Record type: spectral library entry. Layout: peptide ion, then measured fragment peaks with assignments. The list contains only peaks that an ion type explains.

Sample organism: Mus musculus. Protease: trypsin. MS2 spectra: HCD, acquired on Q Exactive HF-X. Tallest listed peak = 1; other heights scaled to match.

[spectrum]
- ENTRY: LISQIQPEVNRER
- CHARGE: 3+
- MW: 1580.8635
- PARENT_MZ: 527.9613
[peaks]
175.119:0.14 [y(1)]
199.181:0.51 [a(2)]
216.098:0.18 [SQ internal]
227.176:0.12 [b(2)]
329.181:0.06 [ISQ internal]
337.191:0.02 [y(5)++]
450.239:0.08 [y(7)++]
514.267:0.05 [y(8)++]
570.809:0.12 [y(9)++]
678.355:1.00 [y(11)++]
734.894:0.09 [y(12)++]
882.443:0.09 [y(7)-NH3]
899.468:0.06 [y(7)]
1010.505:0.03 [y(8)-NH3]
1027.521:0.01 [y(8)]
Confidence: 99%

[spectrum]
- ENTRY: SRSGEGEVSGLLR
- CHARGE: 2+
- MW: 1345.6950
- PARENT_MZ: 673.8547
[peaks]
175.119:1.00 [y(1)]
227.114:0.33 [b(2)-NH3]
244.139:0.14 [b(2)]
271.176:0.19 [y(2)-NH3]
527.320:0.36 [y(5)-H2O]
703.298:0.15 [b(7)]
830.474:0.24 [y(8)]
946.417:0.10 [b(10)]
1059.500:0.16 [b(11)]
1103.568:0.29 [y(11)]
1144.600:0.11 [a(12)]
1172.600:0.16 [b(12)]
Confidence: 99%